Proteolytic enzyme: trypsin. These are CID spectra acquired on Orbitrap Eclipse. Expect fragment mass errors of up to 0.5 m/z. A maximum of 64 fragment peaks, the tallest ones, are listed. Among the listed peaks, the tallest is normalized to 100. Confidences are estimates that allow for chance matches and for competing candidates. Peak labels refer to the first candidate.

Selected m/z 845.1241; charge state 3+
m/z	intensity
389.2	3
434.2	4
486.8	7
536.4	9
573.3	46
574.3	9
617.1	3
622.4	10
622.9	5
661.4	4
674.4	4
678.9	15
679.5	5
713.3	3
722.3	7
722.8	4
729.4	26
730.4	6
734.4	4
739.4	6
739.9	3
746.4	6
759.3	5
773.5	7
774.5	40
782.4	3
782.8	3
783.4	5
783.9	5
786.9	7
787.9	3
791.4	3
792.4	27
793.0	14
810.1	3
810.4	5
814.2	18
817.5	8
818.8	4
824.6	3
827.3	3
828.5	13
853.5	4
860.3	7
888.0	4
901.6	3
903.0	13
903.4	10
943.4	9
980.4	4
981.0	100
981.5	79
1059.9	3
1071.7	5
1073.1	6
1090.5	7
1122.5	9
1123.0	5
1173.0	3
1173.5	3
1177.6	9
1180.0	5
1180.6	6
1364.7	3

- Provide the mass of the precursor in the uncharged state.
  Mass (neutral) 2532.350 Da, computed as (m/z − 1.00728) × 3.

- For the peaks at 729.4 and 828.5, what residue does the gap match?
  The distance between the peaks is 99.1, which fits the residue mass of valine (V), 99.1.

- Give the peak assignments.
  981.0 b16++
573.3 y6+
729.4 y7+
678.9 b11++
903.0 b15++
828.5 y8+
622.4 b10++
1122.5 b19++
536.4 b8++
574.3 y6+ M+1
943.4 y9+
1177.6 y11+
773.5 b5+
1090.5 y10+
730.4 y7+ M+1
810.4 y8-H2O+
1071.7 b8+
853.5 b14++
1173.0 b20++
901.6 b6+

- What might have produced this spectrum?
  * [+304.2071]-QVAAVQAVDGLSFDVRPGETLG | high

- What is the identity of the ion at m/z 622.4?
  Ion b10++ is the peak at m/z 622.4: the first 10 residues (QVAAVQAVDG), charge 2+.

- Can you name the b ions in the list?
  b5, b6, b8, b10, b11, b14, b15, b16, b19 and b20.